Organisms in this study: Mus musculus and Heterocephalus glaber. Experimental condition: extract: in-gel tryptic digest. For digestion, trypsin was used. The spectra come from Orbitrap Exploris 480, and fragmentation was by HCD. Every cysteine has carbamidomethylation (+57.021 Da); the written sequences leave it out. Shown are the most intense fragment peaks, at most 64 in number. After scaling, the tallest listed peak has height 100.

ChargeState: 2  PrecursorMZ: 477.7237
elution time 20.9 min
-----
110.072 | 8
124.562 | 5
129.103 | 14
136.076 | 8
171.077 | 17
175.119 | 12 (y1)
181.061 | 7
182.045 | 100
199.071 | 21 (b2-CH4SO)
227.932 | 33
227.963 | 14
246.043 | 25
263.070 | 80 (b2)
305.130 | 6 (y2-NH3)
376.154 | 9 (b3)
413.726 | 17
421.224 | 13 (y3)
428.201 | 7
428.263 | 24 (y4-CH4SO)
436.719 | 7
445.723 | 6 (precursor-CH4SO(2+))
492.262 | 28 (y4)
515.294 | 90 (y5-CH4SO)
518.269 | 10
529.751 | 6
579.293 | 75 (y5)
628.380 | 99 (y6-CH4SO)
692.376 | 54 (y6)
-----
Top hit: DM(ox)LSAVM(ox)R (prob. 99%)
Calculated mass: 953.4310 Da | Precursor error: +1.9 ppm | Share of listed intensity explained: 65% | Species: Heterocephalus glaber